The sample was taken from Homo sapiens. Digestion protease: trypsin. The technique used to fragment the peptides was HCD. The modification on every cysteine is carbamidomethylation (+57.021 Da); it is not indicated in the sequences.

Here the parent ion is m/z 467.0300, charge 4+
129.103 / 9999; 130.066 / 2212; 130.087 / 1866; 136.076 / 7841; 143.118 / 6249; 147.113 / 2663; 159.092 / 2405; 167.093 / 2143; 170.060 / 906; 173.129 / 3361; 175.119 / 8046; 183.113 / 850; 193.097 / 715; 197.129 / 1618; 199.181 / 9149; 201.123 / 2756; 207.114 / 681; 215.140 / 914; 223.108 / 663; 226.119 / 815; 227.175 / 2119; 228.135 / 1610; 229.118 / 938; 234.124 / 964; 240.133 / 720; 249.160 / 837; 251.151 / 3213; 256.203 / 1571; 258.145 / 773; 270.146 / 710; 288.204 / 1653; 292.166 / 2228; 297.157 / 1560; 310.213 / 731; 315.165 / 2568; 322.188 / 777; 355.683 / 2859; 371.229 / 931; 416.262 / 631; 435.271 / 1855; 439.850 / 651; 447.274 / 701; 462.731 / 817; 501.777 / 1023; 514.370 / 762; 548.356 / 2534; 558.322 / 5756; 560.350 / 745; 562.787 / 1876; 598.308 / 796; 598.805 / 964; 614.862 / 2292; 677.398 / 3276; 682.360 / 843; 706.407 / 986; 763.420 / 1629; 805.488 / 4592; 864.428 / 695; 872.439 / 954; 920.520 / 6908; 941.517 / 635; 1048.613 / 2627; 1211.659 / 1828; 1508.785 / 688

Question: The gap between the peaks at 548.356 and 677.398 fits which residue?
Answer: The observed gap, 129.042, agrees with the residue mass of glutamate (E), 129.043.

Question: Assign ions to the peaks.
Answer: 175.119: y1 +R | 288.204: y2 +L | 435.271: y3 +F | 548.356: y4 +I | 677.398: y5 +E | 805.488: y6 +K | 920.520: y7 +N[Deamidated] | 1048.613: y8 +K | 706.407: y11++ +SLY | 763.420: y12++ +N | 227.175: b2 +LI | 199.181: a2 | 297.157: int(INS-H2O) | 315.165: int(INS) | 371.229: int(KEI) | 136.076: immonium Y

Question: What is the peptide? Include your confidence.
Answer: LIINSLYKN[Deamidated]KEIFLR
Probability correct: 99%
Close rivals: nothing close

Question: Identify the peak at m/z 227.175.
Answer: The peak at m/z 227.175 is the ion b2, which here means the first 2 residues (LI), charge 1+.

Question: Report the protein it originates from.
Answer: Endoplasmin (HSP90B1, P14625), residues 88 to 102.